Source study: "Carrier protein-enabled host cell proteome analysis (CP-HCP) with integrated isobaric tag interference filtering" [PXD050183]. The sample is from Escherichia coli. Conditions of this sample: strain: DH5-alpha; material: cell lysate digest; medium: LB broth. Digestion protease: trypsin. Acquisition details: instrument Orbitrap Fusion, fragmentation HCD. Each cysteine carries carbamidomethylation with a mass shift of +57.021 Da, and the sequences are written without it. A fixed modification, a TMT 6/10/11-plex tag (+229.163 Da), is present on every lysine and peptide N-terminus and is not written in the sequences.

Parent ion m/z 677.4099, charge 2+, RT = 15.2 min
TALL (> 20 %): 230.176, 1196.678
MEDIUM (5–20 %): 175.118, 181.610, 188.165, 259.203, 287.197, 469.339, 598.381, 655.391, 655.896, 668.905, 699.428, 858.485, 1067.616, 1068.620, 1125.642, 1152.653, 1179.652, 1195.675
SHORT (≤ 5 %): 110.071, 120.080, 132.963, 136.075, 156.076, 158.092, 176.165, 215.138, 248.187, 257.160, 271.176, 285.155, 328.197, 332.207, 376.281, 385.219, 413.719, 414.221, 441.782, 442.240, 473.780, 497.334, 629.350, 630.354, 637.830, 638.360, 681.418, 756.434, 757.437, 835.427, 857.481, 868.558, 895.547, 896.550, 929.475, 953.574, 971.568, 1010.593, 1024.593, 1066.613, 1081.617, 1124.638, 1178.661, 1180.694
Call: GPLTTPVGGGIR
Estimated probability: 0.99
Mods: only the fixed ones
Molecular formula: C57[13C]4H105N16[15N]O17
Monoisotopic mass: 1352.7979 Da
Mass error: +5.4 ppm
Intensity explained: 25%
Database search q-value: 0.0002
From protein: Isocitrate dehydrogenase [NADP] (icd, P08200)
Taxon: Escherichia coli
Precursor neutral mass: 1352.805 Da
Residues whose order the peaks leave open: P2-L3, P6-V7
Peaks accounted for:
| m/z | ion |
|---|---|
| 287.197 | b1 |
| 175.118 | y1 |
| 699.428 | b5 |
| 1067.616 | y11 |
| 655.391 | y7 |
| 598.381 | b4 |
| 469.339 | a3 |
| 668.905 | p-NH3(2+) |
| 497.334 | b3 |
| 442.240 | y5-NH3 |
| 638.360 | y7-NH3 |
| 857.481 | y9 |
| 756.434 | y8 |
| 1066.613 | b10 |
| 158.092 | y1-NH3 |
| 681.418 | b5-H2O |
| 285.155 | internal GGGI |
| 385.219 | y4-NH3 |
| 895.547 | b7 |
| 271.176 | y2-NH3 |
| 328.197 | y7(2+) |